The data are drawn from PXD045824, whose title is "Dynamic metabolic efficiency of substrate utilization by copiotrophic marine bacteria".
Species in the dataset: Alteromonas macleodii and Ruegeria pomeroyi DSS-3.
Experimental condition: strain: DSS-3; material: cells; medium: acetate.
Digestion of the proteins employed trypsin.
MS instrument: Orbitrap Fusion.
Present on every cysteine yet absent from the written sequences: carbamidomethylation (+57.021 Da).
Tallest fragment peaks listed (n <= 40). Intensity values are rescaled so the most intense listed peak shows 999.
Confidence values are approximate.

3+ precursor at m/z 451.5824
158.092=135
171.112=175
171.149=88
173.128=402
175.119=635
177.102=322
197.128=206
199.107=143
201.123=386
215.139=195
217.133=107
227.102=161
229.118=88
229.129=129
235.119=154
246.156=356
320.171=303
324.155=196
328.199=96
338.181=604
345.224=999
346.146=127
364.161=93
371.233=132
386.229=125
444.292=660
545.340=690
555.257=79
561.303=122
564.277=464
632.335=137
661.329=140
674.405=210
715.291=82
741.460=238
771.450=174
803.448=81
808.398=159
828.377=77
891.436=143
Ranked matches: {"SIHPEPFTVVAR": "almost certain"}
Modifications: none
Chemical formula: C62H97N17O17
Theoretical neutral mass: 1351.7248 Da
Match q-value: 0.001
Protein: TRAP transporter solute receptor, TAXI family (SPO2187, Q5LRE3)
Residues: 126-137
Protein's organism: Ruegeria pomeroyi
Precursor neutral mass: 1351.725 Da
Termini: one end was not made by the enzyme
Residues whose order the peaks leave open: S1-I2, P4-E5
Peak identities:
158.092=135 [y1-NH3]
171.112=175 [int. VA]
171.149=88 [unassigned]
173.128=402 [a2]
175.119=635 [y1]
177.102=322 [unassigned]
197.128=206 [unassigned]
199.107=143 [int. PE-CO]
201.123=386 [b2]
215.139=195 [unassigned]
217.133=107 [unassigned]
227.102=161 [int. PE]
229.118=88 [unassigned]
229.129=129 [y2-NH3]
235.119=154 [int. HP]
246.156=356 [y2]
320.171=303 [b3-H2O]
324.155=196 [int. PEP]
328.199=96 [y3-NH3]
338.181=604 [b3]
345.224=999 [y3]
346.146=127 [unassigned]
364.161=93 [int. HPE]
371.233=132 [unassigned]
386.229=125 [y7-H2O(2+)]
444.292=660 [y4]
545.340=690 [y5]
555.257=79 [unassigned]
561.303=122 [unassigned]
564.277=464 [b5]
632.335=137 [unassigned]
661.329=140 [b6]
674.405=210 [unassigned]
715.291=82 [unassigned]
741.460=238 [unassigned]
771.450=174 [y7-H2O]
803.448=81 [unassigned]
808.398=159 [b7]
828.377=77 [unassigned]
891.436=143 [b8-H2O]